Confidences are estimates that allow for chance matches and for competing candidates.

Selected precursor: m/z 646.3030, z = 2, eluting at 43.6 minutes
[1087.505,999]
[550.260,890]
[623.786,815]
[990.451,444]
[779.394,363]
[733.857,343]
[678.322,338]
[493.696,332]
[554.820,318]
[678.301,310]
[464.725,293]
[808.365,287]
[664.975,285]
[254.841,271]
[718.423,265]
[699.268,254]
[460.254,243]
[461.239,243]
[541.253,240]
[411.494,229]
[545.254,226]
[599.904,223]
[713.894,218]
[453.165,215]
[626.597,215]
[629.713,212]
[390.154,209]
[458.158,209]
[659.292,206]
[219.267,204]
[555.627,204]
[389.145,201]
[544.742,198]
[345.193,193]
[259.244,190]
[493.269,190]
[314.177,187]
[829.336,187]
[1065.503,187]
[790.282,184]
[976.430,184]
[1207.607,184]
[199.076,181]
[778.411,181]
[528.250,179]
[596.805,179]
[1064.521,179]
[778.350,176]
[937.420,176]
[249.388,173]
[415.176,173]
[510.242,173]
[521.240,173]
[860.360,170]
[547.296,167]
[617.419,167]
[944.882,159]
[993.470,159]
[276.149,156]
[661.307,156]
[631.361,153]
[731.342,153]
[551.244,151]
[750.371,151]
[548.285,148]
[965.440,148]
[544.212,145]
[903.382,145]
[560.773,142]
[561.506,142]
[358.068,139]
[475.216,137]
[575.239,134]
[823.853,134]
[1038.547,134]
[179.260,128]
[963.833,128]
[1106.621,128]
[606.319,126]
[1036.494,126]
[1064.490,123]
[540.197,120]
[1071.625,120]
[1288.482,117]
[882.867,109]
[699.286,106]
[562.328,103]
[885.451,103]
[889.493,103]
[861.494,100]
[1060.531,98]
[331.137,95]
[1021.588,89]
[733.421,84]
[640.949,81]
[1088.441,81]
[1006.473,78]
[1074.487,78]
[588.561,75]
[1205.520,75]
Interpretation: (cam)-FPDEDEILEK - 35%; alternatively something unlisted - 65%
Fragment matches: 631.361 (y5); 790.282 (b6); 990.451 (y8); 1087.505 (y9)

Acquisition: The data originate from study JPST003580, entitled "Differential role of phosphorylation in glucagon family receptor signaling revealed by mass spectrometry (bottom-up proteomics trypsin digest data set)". Sample species: Homo sapiens. Experimental condition: strain: FreeStyle 293-F; material: cells; treatment: vehicle (DMSO); time: 10 min. Protease used: trypsin.